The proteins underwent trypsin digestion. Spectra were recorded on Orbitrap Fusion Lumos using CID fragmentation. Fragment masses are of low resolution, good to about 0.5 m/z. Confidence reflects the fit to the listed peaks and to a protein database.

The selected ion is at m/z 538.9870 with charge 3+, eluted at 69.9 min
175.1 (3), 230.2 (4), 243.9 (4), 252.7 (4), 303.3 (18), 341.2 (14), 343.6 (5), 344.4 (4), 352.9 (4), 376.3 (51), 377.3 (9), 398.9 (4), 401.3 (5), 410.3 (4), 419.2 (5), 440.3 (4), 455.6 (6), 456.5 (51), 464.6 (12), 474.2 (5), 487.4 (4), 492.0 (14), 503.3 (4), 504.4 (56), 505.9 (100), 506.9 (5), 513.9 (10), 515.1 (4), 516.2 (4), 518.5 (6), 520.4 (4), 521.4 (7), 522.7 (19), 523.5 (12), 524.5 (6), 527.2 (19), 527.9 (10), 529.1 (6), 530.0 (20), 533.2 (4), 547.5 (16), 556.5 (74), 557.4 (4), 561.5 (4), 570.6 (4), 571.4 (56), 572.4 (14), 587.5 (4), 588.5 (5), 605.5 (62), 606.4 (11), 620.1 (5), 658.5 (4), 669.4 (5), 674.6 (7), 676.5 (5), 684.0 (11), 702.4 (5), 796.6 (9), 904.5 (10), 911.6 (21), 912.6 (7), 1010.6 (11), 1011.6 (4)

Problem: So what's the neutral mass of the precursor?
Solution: Taking the proton mass 1.00728 off the m/z and then multiplying by 3 gives 1613.939 Da.

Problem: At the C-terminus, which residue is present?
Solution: It is lysine (K).

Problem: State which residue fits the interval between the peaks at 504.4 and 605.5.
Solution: The distance between the peaks is 101.1, which fits the residue mass of threonine (T), 101.0.

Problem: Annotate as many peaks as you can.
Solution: y1 = 376.3; y2 = 504.4; y2++ = 252.7; y3 = 605.5; y3++ = 303.3; y4++ = 352.9; y5++ = 410.3; y7++ = 522.7; b3 = 571.4; b5 = 796.6; b5++ = 398.9; b6 = 911.6; b6++ = 456.5; b7 = 1010.6; b7++ = 505.9; b8++ = 556.5; y3-H2O = 587.5; y7-H2O++ = 513.9; b2-H2O = 440.3; b8-H2O++ = 547.5; y1 isotope = 377.3; b3 isotope = 572.4; y3 isotope = 606.4; b6 isotope = 912.6; b7 isotope = 1011.6

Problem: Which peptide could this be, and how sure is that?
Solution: [+229.1629]-DLLPQDVTQK[+229.1629]
Estimated probability: 0.99
Alternative assignments: none found

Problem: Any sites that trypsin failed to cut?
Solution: Count: 0.

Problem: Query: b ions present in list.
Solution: b3, b5, b6, b7 and b8.